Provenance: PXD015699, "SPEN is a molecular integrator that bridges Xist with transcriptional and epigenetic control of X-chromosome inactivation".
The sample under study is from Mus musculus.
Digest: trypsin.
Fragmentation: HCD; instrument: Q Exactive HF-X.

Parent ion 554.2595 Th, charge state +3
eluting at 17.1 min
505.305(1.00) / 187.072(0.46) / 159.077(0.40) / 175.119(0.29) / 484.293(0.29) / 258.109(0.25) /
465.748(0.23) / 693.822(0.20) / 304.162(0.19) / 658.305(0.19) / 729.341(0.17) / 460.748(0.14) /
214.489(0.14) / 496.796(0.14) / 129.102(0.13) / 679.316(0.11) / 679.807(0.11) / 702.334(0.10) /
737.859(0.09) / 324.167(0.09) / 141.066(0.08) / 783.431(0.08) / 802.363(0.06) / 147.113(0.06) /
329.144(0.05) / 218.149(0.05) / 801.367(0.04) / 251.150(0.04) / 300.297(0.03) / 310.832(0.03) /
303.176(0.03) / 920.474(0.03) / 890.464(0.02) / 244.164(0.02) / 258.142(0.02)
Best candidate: DAAASEADRQRGEER [highly likely, 90%]
Formula: C63H105N25O28
Calculated monoisotopic mass: 1659.7561 Da
Mass error: +0.4 ppm
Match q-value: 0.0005
Annotation:
mz,ion
159.077,a2
175.119,y1
187.072,b2
258.109,b3
304.162,y2
329.144,b4
465.748,y7^2
658.305,y11-NH3^2
679.316,b13^2
693.822,y12-NH3^2
702.334,y12^2
729.341,y13-NH3^2
737.859,y13^2